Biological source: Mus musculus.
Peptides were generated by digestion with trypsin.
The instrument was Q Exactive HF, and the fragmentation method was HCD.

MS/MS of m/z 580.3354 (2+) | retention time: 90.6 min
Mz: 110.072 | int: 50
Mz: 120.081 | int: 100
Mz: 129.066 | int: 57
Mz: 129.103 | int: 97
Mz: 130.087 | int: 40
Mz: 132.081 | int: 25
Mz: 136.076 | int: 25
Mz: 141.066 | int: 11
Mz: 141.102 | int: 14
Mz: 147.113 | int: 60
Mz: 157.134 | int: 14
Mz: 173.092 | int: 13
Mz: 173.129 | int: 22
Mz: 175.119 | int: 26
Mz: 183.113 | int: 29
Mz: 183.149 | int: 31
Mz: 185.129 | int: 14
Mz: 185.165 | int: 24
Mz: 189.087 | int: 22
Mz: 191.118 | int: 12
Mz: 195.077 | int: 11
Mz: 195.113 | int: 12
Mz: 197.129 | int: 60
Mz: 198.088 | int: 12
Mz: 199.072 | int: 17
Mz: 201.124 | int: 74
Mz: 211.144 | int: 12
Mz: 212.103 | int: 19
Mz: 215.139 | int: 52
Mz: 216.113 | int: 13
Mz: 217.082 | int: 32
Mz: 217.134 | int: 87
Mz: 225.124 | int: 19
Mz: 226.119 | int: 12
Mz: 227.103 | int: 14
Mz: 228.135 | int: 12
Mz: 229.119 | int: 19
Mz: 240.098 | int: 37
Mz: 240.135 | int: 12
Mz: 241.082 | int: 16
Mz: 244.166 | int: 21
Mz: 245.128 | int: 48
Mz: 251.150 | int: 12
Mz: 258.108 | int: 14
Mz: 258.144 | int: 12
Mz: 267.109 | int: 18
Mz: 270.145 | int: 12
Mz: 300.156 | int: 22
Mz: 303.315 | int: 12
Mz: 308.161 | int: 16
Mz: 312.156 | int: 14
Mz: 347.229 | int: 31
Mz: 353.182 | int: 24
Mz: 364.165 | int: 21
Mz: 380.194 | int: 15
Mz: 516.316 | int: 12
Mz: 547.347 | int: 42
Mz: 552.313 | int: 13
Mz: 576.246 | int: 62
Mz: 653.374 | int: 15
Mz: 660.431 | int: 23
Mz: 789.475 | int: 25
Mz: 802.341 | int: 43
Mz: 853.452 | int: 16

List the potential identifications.
  ELQELSLSIK | 95%

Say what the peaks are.
mz,ion
129.103,y(1)-H2O
147.113,y(1)
215.139,a(2)
547.347,y(5)
130.087,y(1)-NH3
347.229,y(3)
789.475,y(7)
353.182,b(3)-H2O
660.431,y(6)
225.124,b(2)-H2O